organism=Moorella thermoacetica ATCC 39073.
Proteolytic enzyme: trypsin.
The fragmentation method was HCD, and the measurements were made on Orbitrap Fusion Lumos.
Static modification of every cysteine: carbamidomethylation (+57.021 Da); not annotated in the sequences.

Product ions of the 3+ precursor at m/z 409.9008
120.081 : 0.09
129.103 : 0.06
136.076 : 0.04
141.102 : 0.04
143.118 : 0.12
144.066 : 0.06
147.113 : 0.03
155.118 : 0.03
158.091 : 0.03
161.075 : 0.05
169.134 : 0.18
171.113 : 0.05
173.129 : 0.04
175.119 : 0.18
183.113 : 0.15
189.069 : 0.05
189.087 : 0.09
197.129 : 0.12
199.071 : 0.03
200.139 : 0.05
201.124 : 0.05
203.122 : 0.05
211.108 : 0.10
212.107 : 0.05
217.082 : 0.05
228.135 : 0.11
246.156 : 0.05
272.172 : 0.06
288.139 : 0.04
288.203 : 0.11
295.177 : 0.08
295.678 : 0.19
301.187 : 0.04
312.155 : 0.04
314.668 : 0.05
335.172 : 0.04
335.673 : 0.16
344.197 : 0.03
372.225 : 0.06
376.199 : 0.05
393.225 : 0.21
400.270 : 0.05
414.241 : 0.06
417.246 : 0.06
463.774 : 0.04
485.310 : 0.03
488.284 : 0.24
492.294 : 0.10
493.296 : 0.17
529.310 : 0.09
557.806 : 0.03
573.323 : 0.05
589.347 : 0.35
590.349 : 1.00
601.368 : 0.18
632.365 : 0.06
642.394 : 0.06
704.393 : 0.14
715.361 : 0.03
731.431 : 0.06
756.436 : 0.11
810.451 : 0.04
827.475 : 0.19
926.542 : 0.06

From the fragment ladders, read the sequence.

The precursor's neutral mass is 1226.681 Da, given m/z 409.9008 and charge 3+.

y series, read from the C-terminus, beginning at water plus a proton (19.018):
y1 175.119: +156.101 = R
y2 272.172: +97.053 = P
y3 400.270: +128.098 = K
y4 529.310: +129.040 = E
y5 642.394: +113.084 = L/I
y6 756.436: +114.042 = N
y7 827.475: +71.039 = A
y8 926.542: +99.067 = V
Difference between MH+ and the last y ion: 301.15 = a stretch of undetermined residues

Result: <301.15>VANLEKPR, incomplete where a mass is shown. L stands for leucine or isoleucine, which have the same mass.

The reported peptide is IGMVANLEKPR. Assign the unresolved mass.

301.15 Da is IGM, whose residues add up to 301.146.
Calculated mass 1226.681 Da; observed 1226.681 Da.

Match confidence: almost certain
Peak labels: y7 at 827.48, y1 at 175.12, a2 at 143.12, y6 at 756.44, y4 at 529.31, y5 at 642.39, y8 at 926.54, y2 at 272.17, y7(2+) at 414.24, b2 at 171.11, y3 at 400.27, y7-17 at 810.45, y8(2+) at 463.77, y1-17 at 158.09, y10(2+) at 557.81